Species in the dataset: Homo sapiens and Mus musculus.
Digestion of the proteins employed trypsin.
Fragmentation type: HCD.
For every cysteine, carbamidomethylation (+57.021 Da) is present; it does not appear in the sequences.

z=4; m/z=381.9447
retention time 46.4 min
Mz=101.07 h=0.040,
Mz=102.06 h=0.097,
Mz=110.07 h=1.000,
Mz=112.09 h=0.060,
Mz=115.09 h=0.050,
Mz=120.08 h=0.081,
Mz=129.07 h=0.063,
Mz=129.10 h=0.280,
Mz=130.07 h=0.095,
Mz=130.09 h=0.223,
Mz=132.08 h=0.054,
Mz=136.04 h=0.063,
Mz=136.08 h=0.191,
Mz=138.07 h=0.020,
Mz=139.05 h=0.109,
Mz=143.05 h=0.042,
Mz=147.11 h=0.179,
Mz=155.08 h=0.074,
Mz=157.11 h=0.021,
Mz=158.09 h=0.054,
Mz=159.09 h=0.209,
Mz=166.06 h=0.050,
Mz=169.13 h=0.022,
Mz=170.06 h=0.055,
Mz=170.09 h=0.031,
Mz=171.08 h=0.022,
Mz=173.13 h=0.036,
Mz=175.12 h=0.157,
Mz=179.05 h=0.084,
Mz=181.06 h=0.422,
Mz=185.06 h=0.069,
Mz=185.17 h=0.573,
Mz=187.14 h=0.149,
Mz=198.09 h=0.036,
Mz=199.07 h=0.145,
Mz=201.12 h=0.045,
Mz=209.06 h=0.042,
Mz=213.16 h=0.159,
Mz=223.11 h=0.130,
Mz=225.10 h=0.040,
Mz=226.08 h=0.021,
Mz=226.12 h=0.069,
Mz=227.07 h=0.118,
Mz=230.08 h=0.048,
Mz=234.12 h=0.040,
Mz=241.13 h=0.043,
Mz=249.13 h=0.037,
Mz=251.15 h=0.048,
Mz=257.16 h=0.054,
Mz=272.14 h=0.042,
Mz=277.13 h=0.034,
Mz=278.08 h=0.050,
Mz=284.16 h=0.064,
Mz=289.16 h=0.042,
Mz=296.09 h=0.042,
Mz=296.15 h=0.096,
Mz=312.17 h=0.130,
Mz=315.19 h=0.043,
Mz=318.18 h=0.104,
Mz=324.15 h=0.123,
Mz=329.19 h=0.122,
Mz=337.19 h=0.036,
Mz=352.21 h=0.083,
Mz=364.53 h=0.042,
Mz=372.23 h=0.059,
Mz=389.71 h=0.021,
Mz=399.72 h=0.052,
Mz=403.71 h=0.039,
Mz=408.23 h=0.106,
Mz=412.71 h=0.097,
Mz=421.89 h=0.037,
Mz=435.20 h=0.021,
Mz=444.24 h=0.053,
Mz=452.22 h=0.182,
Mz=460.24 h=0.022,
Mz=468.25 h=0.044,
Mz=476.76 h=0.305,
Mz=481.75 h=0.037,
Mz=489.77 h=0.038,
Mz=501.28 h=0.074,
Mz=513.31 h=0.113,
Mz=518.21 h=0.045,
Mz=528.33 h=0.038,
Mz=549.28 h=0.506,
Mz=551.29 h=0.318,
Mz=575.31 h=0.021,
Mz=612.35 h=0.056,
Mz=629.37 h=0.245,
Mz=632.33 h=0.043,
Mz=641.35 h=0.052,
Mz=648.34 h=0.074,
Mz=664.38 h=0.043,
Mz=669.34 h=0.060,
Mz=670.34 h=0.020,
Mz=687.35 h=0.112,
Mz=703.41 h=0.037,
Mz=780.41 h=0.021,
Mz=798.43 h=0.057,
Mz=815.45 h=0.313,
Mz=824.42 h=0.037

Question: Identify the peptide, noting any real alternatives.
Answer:
* EDNTIHWTRPQK, almost certain, 99%

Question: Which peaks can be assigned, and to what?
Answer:
147.11 y1 +K
372.23 y3 +PQ
528.33 y4 +R
629.37 y5 +T
315.19 y5 2+
815.45 y6 +W
408.23 y6 2+
476.76 y7 2+ +H
318.18 y7 3+
129.10 y1-H2O
130.09 y1-NH3
257.16 y2-H2O
612.35 y5-NH3
798.43 y6-NH3
399.72 y6-NH3 2+
575.31 y9-NH3 2+
632.33 y10-NH3 2+
227.07 b2-H2O
102.06 a1
444.24 WTR internal
101.07 imm(Q)
110.07 imm(H)
112.09 imm(R-NH3)
159.09 imm(W)

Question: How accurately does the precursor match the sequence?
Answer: We calculate m/z 381.9443, so the error is +1.1 ppm.

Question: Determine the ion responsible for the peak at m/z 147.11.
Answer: You are looking at y1 at m/z 147.11, which corresponds to the last residue (K), charge 1+.

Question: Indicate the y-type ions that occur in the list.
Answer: y1, y3, y4, y5, y6 and y7.

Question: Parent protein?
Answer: Alpha-2-macroglobulin (A2M, Q7SIH1, Bos taurus), residues 1214 to 1225.